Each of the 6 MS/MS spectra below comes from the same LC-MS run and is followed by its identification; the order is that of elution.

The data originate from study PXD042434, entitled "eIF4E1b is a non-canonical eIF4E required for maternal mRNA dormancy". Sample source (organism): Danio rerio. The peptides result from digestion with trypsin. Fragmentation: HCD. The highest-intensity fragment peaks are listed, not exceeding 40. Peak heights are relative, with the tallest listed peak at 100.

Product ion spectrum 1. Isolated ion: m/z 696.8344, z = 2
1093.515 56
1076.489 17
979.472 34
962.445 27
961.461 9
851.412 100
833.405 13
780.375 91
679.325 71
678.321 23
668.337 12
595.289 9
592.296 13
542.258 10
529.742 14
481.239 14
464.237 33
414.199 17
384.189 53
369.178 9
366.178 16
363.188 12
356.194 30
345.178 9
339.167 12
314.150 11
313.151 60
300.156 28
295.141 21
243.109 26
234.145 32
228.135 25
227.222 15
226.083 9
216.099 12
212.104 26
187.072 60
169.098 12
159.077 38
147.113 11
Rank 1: DALNQATSQTESK - very high, 99%
Peak annotations: 147.113 y1; 159.077 a2; 187.072 b2; 216.099 SQ internal; 228.135 LN internal; 234.145 y2; 243.109 NQ internal; 300.156 b3; 345.178 y3-H2O; 356.194 LNQ internal; 363.188 y3; 414.199 b4; 464.237 y4; 542.258 b5; 592.296 y5; 595.289 b6-H2O; 679.325 y6; 780.375 y7; 833.405 y8-H2O; 851.412 y8; 961.461 y9-H2O; 962.445 y9-NH3; 979.472 y9; 1076.489 y10-NH3; 1093.515 y10

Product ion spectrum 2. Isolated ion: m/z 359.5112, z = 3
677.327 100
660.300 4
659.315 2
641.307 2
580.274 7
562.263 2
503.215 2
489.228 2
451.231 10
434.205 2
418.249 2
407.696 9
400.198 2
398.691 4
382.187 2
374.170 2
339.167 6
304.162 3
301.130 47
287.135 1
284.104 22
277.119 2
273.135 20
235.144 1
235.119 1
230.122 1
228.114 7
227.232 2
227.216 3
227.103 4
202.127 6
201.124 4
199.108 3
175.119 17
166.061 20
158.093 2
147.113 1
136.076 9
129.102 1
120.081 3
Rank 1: VYHPEFER - very high, 99%
Peak annotations: 120.081 imm. F; 136.076 imm. Y; 158.093 y1-NH3; 175.119 y1; 199.108 PE-CO internal; 227.103 PE internal; 235.119 HP internal; 235.144 a2; 273.135 YH-CO internal; 277.119 EF internal; 287.135 y2-NH3; 301.130 YH internal; 304.162 y2; 339.167 y5++; 374.170 PEF internal; 382.187 b3-H2O; 398.691 y6-H2O++; 400.198 b3; 407.696 y6++; 434.205 y3-NH3; 451.231 y3; 489.228 y7++; 503.215 PEFE internal; 562.263 y4-H2O; 580.274 y4; 659.315 y5-H2O; 660.300 y5-NH3; 677.327 y5

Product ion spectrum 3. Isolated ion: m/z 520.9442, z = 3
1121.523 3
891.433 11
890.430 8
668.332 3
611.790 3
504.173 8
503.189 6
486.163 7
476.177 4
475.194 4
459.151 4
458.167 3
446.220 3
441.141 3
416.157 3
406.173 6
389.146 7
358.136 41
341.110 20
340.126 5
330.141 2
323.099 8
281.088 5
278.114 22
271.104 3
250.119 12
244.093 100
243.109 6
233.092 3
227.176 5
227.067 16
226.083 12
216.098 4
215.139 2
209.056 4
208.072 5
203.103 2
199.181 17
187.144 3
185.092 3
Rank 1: IILTTEPMKEEEK - high, 90%
Peak annotations: 199.181 a2; 203.103 y3++; 227.176 b2; 890.430 y7

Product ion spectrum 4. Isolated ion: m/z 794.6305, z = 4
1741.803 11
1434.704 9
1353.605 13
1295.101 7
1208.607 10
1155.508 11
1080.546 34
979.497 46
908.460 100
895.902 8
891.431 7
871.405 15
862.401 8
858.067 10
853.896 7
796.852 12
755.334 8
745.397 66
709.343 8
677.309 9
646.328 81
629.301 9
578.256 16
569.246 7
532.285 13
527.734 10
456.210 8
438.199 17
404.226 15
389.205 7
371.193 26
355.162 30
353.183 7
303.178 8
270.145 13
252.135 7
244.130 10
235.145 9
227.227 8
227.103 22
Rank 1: LSSTPTPPQRPSNC[+45.9877]QTPEQTAYVNQTQR - high, 90%
Peak annotations: 227.103 PE internal; 270.145 b3-H2O; 303.178 y2; 355.162 PEQ internal; 371.193 b4-H2O; 389.205 b4; 404.226 y3; 456.210 QTPE internal; 532.285 y4; 629.301 y5-NH3; 646.328 y5; 709.343 y12-NH3++; 745.397 y6; 862.401 b16-H2O++; 871.405 b16++; 891.431 y7-NH3; 908.460 y7; 979.497 y8; 1080.546 y9; 1208.607 y10; 1295.101 y22++; 1434.704 y12; 1741.803 b16

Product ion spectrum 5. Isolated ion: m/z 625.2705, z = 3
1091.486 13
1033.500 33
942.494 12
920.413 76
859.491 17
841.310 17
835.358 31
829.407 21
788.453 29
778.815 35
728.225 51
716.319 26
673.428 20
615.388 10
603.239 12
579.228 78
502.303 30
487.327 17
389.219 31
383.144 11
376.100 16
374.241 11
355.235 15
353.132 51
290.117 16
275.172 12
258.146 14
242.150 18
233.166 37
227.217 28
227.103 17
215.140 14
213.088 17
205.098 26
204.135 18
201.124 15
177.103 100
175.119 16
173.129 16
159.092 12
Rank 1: GFLTDRDDILC[+45.9877]PEC[+45.9877]GK - high, 90%
Peak annotations: 177.103 a2; 204.135 y2; 205.098 b2; 215.140 LT internal; 227.103 PE internal; 290.117 y5++; 353.132 y3; 376.100 C[+45.9877]PE internal; 579.228 y5; 728.225 y6; 778.815 y13++; 835.358 y14++; 841.310 y7; 920.413 b8; 1033.500 b9
Probable second peptide in the scan: FIQLLPDTSADSVLVQK, charge 3, m/z 625.35; its peaks: 275.172 y2; 374.241 y3; 389.219 b3; 487.327 y4; 502.303 b4; 615.388 b5; 673.428 y6; 788.453 y7; 859.491 y8

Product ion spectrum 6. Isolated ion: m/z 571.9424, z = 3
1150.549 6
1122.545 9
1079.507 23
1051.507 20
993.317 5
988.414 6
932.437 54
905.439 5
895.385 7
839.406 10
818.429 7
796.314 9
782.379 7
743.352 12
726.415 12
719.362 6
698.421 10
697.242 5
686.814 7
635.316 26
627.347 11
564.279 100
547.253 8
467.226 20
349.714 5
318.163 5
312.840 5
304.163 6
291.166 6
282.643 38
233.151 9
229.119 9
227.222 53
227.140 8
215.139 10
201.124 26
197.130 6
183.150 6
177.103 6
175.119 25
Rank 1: DLIREVC[+45.9877]GFAPYER - high, 90%
Peak annotations: 175.119 y1; 201.124 a2; 229.119 b2; 282.643 y4++; 304.163 y2; 318.163 y5++; 467.226 y3; 547.253 y4-NH3; 564.279 y4; 627.347 b5; 635.316 y5; 686.814 y11++; 698.421 a6; 726.415 b6; 743.352 y12++; 782.379 y6; 839.406 y7; 932.437 b8; 988.414 y8; 1051.507 a9; 1079.507 b9; 1122.545 a10; 1150.549 b10